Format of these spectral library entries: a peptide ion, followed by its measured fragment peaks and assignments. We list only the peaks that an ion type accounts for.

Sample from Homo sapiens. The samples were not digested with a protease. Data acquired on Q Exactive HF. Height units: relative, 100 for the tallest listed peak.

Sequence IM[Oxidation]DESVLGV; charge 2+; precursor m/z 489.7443
72.082 43.4 "imm. V"
84.045 2.5 "imm. E-H2O"
86.097 100.0 "imm. L/I"
102.055 3.1 "imm. E"
118.087 27.5 "y1"
157.097 8.0 "y2-H2O"
171.113 8.0 "int. LG"
175.108 60.7 "y2"
261.127 6.1 "b2"
263.071 8.4 "int. M[Oxidation]D"
288.193 6.5 "y3"
376.154 7.1 "b3"
392.112 11.1 "int. M[Oxidation]DE"
479.146 2.8 "int. M[Oxidation]DES"
505.197 7.2 "b4"
574.214 4.6 "b5-H2O"
592.227 5.3 "b5"
673.287 3.4 "b6-H2O"
691.299 8.1 "b6"
Assignment confidence: high

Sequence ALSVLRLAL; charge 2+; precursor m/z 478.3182
86.097 74.9 "imm. L/I"
132.102 11.9 "y1"
157.134 100.0 "a2"
185.129 33.6 "b2"
472.324 15.6 "y4"
585.407 40.7 "y5"
684.482 11.3 "y6"
771.509 83.5 "y7"
Assignment confidence: high